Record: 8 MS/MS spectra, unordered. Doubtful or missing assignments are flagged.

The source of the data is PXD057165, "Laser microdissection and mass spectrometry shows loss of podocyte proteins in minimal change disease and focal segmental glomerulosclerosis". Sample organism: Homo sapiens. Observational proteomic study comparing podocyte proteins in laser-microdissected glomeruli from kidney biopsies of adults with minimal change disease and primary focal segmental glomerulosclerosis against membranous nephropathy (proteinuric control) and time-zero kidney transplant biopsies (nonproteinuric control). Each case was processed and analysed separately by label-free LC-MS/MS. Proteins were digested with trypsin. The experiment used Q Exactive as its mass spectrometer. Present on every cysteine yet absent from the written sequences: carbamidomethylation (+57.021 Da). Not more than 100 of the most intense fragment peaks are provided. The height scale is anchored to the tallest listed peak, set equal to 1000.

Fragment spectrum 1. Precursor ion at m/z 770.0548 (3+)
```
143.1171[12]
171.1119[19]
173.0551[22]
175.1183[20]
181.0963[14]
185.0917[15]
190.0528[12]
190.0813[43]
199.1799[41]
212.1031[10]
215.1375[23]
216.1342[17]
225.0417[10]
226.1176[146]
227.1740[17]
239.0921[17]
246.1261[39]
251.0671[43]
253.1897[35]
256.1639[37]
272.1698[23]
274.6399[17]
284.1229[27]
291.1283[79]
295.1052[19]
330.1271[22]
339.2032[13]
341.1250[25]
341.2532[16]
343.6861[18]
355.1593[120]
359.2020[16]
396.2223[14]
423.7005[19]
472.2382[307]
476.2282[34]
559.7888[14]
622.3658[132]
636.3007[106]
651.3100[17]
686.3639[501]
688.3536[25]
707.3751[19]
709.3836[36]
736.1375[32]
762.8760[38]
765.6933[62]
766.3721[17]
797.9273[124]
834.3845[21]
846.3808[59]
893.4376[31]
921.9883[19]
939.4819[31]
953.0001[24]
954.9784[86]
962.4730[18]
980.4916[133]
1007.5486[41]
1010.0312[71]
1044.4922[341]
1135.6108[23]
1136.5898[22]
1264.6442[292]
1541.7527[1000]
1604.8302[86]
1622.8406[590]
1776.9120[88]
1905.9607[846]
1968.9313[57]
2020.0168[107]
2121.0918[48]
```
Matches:
* LLVLHSQTDQEPTCPLGM(+15.99)PR [highly likely, 85%]
* something unlisted [less likely, 15%]
Calculated mass: 2307.1351 Da
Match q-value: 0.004
Organism: Homo sapiens
Cleavage: one end was not made by the enzyme
Peak assignments: 175.12 -> y1 | 199.18 -> a2 | 227.17 -> b2 | 272.17 -> y2 | 343.69 -> y6++ | 355.16 -> internal-QEP | 423.70 -> y7++ | 476.23 -> y4 | 559.79 -> b10-NH3++ | 622.37 -> y6-CH4SO | 651.31 -> y11++ | 686.36 -> y6 | 846.38 -> y7 | 980.49 -> y9-CH4SO | 1007.55 -> b9 | 1044.49 -> y9 | 1135.61 -> b10 | 1264.64 -> b11

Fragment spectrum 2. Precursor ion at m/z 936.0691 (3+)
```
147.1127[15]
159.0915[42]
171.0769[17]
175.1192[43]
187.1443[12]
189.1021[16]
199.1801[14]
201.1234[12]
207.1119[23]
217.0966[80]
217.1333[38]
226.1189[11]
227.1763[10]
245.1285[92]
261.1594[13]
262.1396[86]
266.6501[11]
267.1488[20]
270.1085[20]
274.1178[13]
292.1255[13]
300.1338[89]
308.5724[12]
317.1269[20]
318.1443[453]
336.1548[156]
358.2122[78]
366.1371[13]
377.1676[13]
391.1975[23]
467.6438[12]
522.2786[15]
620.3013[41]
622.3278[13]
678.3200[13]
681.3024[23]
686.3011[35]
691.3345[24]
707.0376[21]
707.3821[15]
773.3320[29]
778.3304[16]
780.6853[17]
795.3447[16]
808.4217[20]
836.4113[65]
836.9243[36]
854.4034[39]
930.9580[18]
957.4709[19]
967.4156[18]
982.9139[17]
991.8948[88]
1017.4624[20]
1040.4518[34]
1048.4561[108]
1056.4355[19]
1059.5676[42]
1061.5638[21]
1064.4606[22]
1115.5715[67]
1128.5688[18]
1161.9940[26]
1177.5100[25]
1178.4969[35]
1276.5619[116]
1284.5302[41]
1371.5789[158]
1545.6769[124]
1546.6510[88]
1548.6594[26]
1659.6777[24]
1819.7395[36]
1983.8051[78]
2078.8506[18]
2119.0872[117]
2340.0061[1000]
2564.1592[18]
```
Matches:
* FSTMPFLYCNPGDVCYYASRN(+0.98)DK [almost certain, 99%]
Calculated mass: 2805.1873 Da
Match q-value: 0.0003
Organism: Homo sapiens
Peak assignments: 147.11 -> y1 | 207.11 -> a2 | 217.10 -> b2-H2O | 217.13 -> internal-PF-CO | 245.13 -> internal-PF | 261.16 -> internal-FL | 262.14 -> y2 | 270.11 -> internal-PGD | 318.14 -> b3-H2O | 336.15 -> b3 | 358.21 -> internal-PFL | 377.17 -> y3 | 620.30 -> y5 | 681.30 -> internal-PFLYC | 691.33 -> y6 | 773.33 -> y13++ | 795.34 -> internal-PFLYCN | 854.40 -> y7 | 982.91 -> y16-H2O++ | 991.89 -> y16++ | 1017.46 -> y8 | 1048.46 -> y17++ | 1161.99 -> y19-NH3++ | 1177.51 -> y9 | 1276.56 -> y10 | 1545.68 -> y13 | 1659.68 -> y14 | 1819.74 -> y15 | 2078.85 -> y17-NH3 | 2340.01 -> y19

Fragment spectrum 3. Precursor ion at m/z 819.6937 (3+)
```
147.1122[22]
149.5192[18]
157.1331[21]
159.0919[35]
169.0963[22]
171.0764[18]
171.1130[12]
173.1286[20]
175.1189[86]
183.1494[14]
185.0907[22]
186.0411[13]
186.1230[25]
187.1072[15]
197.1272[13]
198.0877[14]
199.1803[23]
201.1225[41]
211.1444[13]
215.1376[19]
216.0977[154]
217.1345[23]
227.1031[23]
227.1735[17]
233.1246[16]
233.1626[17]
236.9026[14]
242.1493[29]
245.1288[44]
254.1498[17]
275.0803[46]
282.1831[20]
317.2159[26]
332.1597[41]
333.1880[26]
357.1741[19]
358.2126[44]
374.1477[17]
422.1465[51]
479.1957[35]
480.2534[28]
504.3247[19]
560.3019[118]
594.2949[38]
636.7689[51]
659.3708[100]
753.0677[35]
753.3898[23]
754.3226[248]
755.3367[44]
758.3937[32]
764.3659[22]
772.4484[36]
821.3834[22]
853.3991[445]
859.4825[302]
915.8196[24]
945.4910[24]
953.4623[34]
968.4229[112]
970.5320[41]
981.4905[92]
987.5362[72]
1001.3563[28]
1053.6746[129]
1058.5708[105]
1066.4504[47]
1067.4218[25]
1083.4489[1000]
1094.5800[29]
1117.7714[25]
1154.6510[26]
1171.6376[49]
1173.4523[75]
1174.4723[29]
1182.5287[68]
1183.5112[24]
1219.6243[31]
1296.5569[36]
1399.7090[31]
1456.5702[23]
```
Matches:
* FTTM(+15.99)PFLFCNVN(+0.98)DVCNFASR [highly likely, 95%]
* FTTMP(+15.99)FLFCNVN(+0.98)DVCNFASR [less likely, 5%]
Calculated mass: 2456.0599 Da
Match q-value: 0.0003
Organism: Homo sapiens
Peak assignments (best match): 175.12 -> y1 | 245.13 -> y2-NH3 | 275.08 -> internal-CN | 332.16 -> b3-H2O | 333.19 -> y3 | 358.21 -> internal-PFL | 374.15 -> internal-CNV | 422.15 -> internal-FCN | 479.20 -> b4-H2O | 480.25 -> y4 | 594.29 -> y5 | 754.32 -> y6 | 853.40 -> y7 | 968.42 -> y8 | 1083.45 -> y9 | 1182.53 -> y10 | 1296.56 -> y11 | 1456.57 -> y12

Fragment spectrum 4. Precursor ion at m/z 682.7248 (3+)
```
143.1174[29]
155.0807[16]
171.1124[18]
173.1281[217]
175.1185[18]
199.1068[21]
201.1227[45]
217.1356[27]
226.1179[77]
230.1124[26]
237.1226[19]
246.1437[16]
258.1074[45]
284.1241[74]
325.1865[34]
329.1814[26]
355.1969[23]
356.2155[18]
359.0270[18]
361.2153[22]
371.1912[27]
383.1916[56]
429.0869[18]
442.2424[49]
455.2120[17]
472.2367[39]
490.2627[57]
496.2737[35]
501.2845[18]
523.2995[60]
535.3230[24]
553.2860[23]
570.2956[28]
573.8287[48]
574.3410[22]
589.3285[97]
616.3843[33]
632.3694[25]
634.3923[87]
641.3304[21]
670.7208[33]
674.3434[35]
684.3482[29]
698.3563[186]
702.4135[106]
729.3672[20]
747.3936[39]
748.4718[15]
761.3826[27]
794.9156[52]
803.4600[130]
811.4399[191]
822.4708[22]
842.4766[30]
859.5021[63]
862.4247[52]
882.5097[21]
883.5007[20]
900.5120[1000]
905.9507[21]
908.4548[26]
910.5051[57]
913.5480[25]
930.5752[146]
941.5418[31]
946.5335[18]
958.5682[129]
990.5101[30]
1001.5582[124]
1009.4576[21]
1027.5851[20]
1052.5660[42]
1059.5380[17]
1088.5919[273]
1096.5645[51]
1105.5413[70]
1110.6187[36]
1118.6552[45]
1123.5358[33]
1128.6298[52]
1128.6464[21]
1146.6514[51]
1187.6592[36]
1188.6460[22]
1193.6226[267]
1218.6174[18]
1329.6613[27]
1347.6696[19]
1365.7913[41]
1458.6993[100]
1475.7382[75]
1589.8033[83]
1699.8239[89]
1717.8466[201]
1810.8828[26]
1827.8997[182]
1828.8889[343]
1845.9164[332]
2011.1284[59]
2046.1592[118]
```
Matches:
* YTK(+14.02)KVPQVSTPTLVEVSR [about even, 45%]
* YTKK(+14.02)VPQVSTPTLVEVSR [about even, 45%]
Organism: Homo sapiens
Peak assignments (best match): 175.12 -> y1 | 237.12 -> a2 | 325.19 -> internal-VPQ | 361.22 -> y3 | 442.24 -> y8-NH3++ | 490.26 -> y4 | 501.28 -> y9++ | 523.30 -> b9++ | 535.32 -> b4 | 573.83 -> b10++ | 589.33 -> y5 | 616.38 -> b5-H2O | 634.39 -> b5 | 702.41 -> y6 | 803.46 -> y7 | 842.48 -> b7-NH3 | 859.50 -> b7 | 882.51 -> y8-H2O | 900.51 -> y8 | 930.58 -> a8 | 941.54 -> b8-NH3 | 958.57 -> b8 | 1001.56 -> y9 | 1027.59 -> b9-H2O | 1088.59 -> y10 | 1118.66 -> a10 | 1128.65 -> b10-H2O | 1146.65 -> b10 | 1187.66 -> y11 | 2046.16 -> parent

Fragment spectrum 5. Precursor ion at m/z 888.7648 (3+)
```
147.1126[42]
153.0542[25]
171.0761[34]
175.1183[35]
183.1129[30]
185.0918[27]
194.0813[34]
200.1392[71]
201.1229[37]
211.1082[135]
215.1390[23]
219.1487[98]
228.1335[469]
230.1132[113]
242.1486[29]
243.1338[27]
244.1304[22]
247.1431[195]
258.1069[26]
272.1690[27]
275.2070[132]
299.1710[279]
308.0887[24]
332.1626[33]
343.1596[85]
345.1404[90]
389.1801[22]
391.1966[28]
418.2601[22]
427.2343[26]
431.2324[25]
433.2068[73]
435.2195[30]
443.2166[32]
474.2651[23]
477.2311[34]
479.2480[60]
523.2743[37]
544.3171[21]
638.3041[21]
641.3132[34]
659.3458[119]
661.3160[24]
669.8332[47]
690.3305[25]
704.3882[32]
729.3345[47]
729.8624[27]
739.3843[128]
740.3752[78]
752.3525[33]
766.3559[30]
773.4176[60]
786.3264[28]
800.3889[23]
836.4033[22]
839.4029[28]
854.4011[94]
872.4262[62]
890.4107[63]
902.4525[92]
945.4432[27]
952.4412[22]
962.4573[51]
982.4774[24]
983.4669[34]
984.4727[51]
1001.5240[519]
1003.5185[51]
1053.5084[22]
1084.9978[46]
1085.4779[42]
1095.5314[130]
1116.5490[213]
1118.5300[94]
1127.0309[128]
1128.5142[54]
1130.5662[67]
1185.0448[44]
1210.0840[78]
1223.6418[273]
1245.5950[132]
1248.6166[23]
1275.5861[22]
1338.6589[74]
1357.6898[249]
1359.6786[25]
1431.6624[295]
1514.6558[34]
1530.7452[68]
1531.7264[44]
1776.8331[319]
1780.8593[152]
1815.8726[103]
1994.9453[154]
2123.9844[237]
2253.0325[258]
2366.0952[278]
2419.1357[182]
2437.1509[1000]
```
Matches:
* VQALEEANNDLEN(+0.98)KIQDWYDKK [highly likely, 90%]
Calculated mass: 2663.2715 Da
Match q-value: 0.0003
Organism: Homo sapiens
Peak assignments: 147.11 -> y1 | 200.14 -> a2 | 211.11 -> b2-NH3 | 215.14 -> internal-LE-CO | 228.13 -> b2 | 242.15 -> internal-IQ | 243.13 -> internal-LE | 244.13 -> internal-N(+0.98)K | 275.21 -> y2 | 299.17 -> b3 | 343.16 -> internal-NDL | 443.22 -> internal-ALEE | 661.32 -> y10-NH3++ | 669.83 -> y10++ | 739.38 -> y5 | 836.40 -> y6-H2O | 839.40 -> y13-H2O++ | 854.40 -> y6 | 952.44 -> b9-NH3 | 962.46 -> y15++ | 1095.53 -> y8 | 1127.03 -> y18++ | 1210.08 -> y20-H2O++ | 1223.64 -> y9 | 1338.66 -> y10 | 1994.95 -> y16 | 2123.98 -> y17 | 2253.03 -> y18 | 2366.10 -> y19 | 2419.14 -> y20-H2O | 2437.15 -> y20

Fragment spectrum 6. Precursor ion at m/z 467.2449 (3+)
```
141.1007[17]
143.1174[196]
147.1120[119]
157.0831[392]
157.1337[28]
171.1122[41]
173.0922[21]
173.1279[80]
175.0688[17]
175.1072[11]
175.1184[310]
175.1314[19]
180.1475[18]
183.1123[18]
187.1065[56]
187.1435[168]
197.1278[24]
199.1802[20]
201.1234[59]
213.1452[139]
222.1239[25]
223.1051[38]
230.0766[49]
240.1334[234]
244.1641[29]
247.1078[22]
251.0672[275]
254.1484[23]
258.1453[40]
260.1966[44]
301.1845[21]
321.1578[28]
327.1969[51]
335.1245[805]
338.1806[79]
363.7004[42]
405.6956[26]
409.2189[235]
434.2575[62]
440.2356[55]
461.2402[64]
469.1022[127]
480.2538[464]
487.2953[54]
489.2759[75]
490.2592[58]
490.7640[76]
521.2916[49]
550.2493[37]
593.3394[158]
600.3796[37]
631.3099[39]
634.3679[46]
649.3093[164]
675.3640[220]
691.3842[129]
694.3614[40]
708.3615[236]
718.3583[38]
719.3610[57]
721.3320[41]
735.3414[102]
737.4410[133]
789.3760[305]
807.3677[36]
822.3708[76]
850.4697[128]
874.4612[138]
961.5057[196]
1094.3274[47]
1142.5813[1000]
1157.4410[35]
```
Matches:
* EKYEK(+14.02)DIAAYR [highly likely, 90%]
Calculated mass: 1398.7143 Da
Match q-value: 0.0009
Peak assignments: 175.12 -> y1 | 240.13 -> b2-H2O | 258.15 -> b2 | 321.16 -> y2-NH3 | 338.18 -> y2 | 409.22 -> y3 | 461.24 -> parent-H2O+++ | 480.25 -> y4 | 490.26 -> y8++ | 550.25 -> b4 | 593.34 -> y5 | 708.36 -> y6 | 789.38 -> b6-H2O | 850.47 -> y7 | 961.51 -> y8-H2O | 1142.58 -> y9

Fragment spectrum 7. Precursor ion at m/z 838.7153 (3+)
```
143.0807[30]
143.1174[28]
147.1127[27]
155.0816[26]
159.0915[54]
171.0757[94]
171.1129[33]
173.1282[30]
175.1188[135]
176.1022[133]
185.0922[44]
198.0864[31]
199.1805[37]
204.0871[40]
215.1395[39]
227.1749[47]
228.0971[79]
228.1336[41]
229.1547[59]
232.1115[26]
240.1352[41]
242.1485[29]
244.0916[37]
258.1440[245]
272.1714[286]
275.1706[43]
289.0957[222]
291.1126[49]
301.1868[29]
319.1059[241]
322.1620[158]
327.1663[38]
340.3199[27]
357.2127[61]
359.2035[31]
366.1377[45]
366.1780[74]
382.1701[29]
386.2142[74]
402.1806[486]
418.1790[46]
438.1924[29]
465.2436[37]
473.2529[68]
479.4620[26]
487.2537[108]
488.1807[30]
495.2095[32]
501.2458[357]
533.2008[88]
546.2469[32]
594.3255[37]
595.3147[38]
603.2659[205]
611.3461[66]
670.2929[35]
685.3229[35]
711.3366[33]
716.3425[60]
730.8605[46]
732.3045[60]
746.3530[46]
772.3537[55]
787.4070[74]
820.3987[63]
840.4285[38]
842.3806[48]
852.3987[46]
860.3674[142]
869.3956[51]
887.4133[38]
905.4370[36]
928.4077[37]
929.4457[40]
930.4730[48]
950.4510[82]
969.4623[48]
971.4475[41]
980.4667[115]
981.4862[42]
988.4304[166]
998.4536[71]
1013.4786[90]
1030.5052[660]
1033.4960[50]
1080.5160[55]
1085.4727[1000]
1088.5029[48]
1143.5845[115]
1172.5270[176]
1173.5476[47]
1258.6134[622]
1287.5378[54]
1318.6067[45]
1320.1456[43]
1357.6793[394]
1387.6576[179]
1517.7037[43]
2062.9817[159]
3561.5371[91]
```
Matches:
* CQLVPWSVQQDSPGAQEGCGPGR as its M+1 isotope [almost certain, 98%]
Calculated mass: 2512.1223 Da
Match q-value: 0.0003
Organism: Homo sapiens
Peak assignments: 159.09 -> imm W | 175.12 -> y1 | 289.10 -> b2 | 386.21 -> y4 | 402.18 -> b3 | 473.25 -> a4 | 501.25 -> b4 | 546.25 -> y5 | 603.27 -> y6 | 732.30 -> y7 | 860.37 -> y8 | 988.43 -> y10 | 1080.52 -> b9-H2O | 1085.47 -> y11 | 1287.54 -> y13

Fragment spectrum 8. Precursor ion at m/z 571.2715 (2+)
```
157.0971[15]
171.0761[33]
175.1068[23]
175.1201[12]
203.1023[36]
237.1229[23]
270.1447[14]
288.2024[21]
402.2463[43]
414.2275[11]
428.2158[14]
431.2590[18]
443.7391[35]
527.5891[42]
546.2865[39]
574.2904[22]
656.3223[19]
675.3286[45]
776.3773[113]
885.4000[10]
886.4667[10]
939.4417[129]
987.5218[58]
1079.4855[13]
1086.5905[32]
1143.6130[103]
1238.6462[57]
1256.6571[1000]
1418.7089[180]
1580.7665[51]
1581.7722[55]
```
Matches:
* TTYTEN(+0.98)GQVK [almost certain, 99%]
Calculated mass: 1140.5299 Da
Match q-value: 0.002
Organism: Homo sapiens
Peak assignments: 175.11 -> a2 | 203.10 -> b2 | 431.26 -> y4 | 546.29 -> y5 | 675.33 -> y6 | 776.38 -> y7 | 939.44 -> y8